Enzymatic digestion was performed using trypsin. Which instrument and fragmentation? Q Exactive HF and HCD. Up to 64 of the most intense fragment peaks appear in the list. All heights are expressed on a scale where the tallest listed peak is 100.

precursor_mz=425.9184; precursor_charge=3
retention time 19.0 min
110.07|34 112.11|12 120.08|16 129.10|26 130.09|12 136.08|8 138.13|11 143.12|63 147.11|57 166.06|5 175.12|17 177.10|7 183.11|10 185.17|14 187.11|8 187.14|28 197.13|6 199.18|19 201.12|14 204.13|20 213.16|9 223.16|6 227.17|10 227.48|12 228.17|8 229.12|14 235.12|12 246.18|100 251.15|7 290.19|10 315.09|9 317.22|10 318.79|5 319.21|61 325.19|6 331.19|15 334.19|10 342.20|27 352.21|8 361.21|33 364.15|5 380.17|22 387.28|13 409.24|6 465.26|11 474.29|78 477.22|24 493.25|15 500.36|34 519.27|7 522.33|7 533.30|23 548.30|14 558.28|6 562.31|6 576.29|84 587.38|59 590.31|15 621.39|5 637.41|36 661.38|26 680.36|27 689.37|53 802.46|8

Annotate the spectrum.
147.11 (y_1 +K), 246.18 (y_2 +V), 361.21 (y_3 +D), 474.29 (y_4 +L), 587.38 (y_5 +I), 197.13 (b_2 +VP), 334.19 (b_3 +H), 519.27 (b_6 +GAG), 576.29 (b_7 +G), 689.37 (b_8 +I), 802.46 (b_9 +I), 129.10 (y_1-18), 130.09 (y_1-17), 228.17 (y_2-18), 558.28 (b_7-18), 548.30 (a_7), 661.38 (a_8), 199.18 (int II-28), 201.12 (int LD-28), 227.17 (int II), 229.12 (int LD), 235.12 (int PH), 342.20 (int ILD), 477.22 (int PHGAGG), 110.07 (imm H)

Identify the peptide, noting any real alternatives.
VPHGAGGIILDVK (0.99)

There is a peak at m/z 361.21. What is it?
Peak at m/z 361.21, assigned y_3: the last 3 residues (DVK), charge 1+.

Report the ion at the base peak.
Ion: y_2. m/z: 246.18. Corresponds to the last 2 residues (VK), charge 1+.

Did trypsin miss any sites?
Missed cleavages: none.

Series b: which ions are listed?
b2, b3, b6, b7, b8 and b9.